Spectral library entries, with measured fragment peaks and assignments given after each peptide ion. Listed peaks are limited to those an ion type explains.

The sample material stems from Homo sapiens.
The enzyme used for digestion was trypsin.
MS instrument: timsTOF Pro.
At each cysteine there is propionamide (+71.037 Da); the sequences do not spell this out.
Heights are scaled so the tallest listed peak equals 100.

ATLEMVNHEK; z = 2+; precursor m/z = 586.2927
886.407 100 "y7"
757.367 86 "y6"
500.249 36 "y8^2"
999.490 35 "y8"
626.325 33 "y5"
527.258 32 "y4"
577.285 17 "precursor-H2O^2"
550.770 13 "y9^2"
413.218 10 "y3"
740.349 10 "y6-NH3"
268.170 9 "b3-H2O"
415.221 9 "b4"
546.260 8 "b5"
1025.471 7 "b9"
609.295 7 "y5-NH3"
434.700 6 "y7-H2O^2"
344.182 6 "TLE internal"
645.320 6 "b6"
869.389 6 "y7-NH3"
896.436 5 "b8"
258.180 5 "a3"
Estimated confidence: 99%